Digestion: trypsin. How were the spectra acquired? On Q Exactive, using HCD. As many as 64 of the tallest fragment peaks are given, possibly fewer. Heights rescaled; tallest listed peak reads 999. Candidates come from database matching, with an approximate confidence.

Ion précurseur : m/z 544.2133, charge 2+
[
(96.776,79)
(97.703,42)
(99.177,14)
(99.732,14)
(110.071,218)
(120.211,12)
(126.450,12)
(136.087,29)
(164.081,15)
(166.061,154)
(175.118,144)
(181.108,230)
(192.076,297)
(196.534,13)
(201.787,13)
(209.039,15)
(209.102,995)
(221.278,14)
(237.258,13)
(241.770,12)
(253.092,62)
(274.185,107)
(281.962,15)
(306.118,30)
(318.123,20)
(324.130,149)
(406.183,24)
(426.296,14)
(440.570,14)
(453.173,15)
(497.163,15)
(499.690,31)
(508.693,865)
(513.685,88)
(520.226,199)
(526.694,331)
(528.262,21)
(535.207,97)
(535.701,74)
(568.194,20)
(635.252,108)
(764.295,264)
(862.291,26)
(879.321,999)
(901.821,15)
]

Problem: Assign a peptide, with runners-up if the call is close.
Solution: AHDEDNAC[+57.0215]R (near certain)

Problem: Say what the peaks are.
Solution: H immonium at 110.071, y1 at 175.118, a2 at 181.108, b2 at 209.102, internal HD at 253.092, b3-H2O at 306.118, y2-NH3 at 318.123, b3 at 324.130, y3 at 406.183, b4 at 453.173, internal HDED at 497.163, y8-H2O++ at 499.690, y8++ at 508.693, y4 at 520.226, precursor-H2O++ at 535.207, precursor-NH3++ at 535.701, b5 at 568.194, y5 at 635.252, y6 at 764.295, y7-NH3 at 862.291, y7 at 879.321